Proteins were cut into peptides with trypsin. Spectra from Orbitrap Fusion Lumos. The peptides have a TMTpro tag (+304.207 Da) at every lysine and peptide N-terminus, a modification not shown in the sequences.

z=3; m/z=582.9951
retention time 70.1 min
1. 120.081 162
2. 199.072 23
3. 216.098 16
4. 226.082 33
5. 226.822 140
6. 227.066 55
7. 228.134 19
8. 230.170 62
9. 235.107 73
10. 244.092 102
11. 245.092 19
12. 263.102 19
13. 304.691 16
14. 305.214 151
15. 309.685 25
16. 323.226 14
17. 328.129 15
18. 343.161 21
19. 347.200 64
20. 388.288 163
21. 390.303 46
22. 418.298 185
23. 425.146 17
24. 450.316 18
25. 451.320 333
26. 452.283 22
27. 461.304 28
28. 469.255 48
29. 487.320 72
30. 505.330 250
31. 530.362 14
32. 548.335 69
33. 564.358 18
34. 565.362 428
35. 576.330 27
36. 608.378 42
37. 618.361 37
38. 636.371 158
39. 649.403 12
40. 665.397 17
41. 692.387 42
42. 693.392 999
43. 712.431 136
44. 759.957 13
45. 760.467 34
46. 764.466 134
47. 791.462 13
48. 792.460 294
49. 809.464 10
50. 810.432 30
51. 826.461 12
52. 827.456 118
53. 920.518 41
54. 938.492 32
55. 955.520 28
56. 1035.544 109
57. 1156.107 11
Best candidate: LSMGVQDFNK
Confidence: 0.99
PTMs: only the fixed ones
Calculated mass: 1745.9631 Da
Matched intensity: 82%
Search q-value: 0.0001
Ion assignments: [(451.320, "y1"), (565.362, "y2"), (712.431, "y3"), (827.456, "y4"), (955.520, "y5"), (418.298, "b1"), (505.330, "b2"), (636.371, "b3"), (693.392, "b4"), (792.460, "b5"), (920.518, "b6"), (1035.544, "b7"), (548.335, "y2-NH3"), (810.432, "y4-NH3"), (938.492, "y5-NH3"), (469.255, "y5-H2O²⁺"), (487.320, "b2-H2O"), (618.361, "b3-H2O"), (390.303, "a1"), (608.378, "a3"), (665.397, "a4"), (764.466, "a5"), (216.098, "QD-CO internal"), (228.134, "VQ internal"), (235.107, "DF-CO internal"), (244.092, "QD internal"), (263.102, "DF internal"), (343.161, "VQD internal"), (120.081, "imm F"), (305.214, "whole tag")]